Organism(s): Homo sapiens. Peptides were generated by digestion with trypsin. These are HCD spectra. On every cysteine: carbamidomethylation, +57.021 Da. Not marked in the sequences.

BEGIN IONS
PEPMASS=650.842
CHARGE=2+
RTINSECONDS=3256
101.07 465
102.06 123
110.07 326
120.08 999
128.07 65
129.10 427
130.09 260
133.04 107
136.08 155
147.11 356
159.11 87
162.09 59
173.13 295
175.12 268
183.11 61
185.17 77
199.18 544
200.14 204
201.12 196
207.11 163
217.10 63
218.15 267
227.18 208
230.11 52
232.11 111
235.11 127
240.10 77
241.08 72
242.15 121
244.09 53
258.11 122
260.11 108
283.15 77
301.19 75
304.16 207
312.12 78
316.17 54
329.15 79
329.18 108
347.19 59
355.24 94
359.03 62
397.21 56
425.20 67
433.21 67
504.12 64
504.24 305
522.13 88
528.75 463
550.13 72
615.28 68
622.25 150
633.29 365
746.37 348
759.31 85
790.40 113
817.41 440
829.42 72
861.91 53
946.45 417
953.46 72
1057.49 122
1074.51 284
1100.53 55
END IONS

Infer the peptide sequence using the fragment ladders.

With m/z 650.842 and charge 2+, the precursor has a neutral mass of 1299.669 Da.

The y ladder begins at 19.018 (water plus a proton) and is read from the C-terminus:
y1 175.12: +156.10 = R
y2 304.16: +129.04 = E
y3 433.21: +129.05 = E
y4 504.24: +71.03 = A
y5 633.29: +129.05 = E
y6 746.37: +113.08 = L/I
y7 817.41: +71.04 = A
y8 946.45: +129.04 = E
y9 1074.51: +128.06 = Q
From the last y ion up to MH+: 226.17 = a gap consistent with L/I + L/I

b ladder as read from the N-terminus, with a proton (1.007) as the base:
b2 227.18: +226.17 = a gap consistent with L/I + L/I
b3 355.24: +128.06 = Q

Together the steps give (226.17 Da)QEALEAEER, with each open stretch written as its mass. Any L could be I.

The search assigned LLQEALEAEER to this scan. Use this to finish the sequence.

226.17 Da is LL, whose residues add up to 226.168.
Its calculated mass is 1299.667 Da, and the precursor gives 1299.669.

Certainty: 0.99
Fragment ions:
y1 175.12
y2 304.16
y3 433.21
y4 504.24
y5 633.29
y6 746.37
y7 817.41
y8 946.45
y9 1074.51
b2 227.18
b3 355.24
y9-17 1057.49
y9-18(2+) 528.75
a2 199.18
int. QEA 329.15
immonium Q 101.07
immonium E 102.06